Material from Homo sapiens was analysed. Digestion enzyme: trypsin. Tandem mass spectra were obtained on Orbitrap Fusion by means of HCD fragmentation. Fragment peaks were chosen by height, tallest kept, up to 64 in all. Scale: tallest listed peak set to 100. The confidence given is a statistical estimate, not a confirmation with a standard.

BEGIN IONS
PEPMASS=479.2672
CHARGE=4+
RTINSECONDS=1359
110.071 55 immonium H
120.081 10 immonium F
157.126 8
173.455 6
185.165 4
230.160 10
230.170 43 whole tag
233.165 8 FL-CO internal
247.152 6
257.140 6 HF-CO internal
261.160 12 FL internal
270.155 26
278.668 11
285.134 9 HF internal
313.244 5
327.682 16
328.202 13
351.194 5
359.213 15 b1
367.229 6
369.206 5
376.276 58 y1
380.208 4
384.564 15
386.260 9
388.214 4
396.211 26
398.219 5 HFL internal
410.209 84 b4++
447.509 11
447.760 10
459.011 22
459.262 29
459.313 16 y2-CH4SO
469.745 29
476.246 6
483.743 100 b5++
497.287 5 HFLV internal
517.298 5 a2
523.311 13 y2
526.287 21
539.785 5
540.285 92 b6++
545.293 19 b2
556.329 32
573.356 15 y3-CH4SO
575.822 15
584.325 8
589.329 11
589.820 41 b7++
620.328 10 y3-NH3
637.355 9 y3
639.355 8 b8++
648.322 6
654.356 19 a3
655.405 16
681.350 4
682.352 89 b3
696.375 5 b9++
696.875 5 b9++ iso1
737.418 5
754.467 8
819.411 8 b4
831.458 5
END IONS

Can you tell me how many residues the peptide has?
Peptide length = 11 residues.

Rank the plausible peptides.
[+229.1629]-EWHHFLVVNM[+15.9949]K[+229.1629]
Reliability: 0.99